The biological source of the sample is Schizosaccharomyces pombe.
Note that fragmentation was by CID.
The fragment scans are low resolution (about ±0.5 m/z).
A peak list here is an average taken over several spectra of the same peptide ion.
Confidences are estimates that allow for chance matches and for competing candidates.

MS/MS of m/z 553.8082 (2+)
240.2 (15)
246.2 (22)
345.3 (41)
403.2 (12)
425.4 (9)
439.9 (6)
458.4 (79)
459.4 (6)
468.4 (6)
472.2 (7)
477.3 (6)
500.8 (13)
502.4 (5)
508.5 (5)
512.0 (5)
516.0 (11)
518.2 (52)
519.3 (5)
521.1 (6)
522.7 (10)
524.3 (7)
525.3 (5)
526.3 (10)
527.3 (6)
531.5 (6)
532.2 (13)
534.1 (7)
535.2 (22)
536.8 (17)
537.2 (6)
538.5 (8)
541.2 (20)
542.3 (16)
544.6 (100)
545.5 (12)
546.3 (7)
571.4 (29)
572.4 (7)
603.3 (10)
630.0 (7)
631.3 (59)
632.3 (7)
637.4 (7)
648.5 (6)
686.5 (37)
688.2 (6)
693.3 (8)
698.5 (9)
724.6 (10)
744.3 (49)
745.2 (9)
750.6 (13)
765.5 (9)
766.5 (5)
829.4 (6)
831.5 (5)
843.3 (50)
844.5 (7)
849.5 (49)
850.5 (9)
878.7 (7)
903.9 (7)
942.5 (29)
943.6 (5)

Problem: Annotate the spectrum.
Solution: 246.2: y2, 345.3: y3, 458.4: y4, 571.4: y5, 686.5: y6, 849.5: y7, 425.4: y7++, 831.5: y7-H2O, 240.2: b2-H2O, 403.2: b3-H2O, 518.2: b4-H2O, 631.3: b5-H2O, 744.3: b6-H2O, 942.5: b8-H2O, 544.6: p-H2O++, 459.4: y4 isotope, 572.4: y5 isotope, 745.2: b6-H2O isotope, 850.5: y7 isotope

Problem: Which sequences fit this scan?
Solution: {"EQYDLLVVK": "confident, 99%"}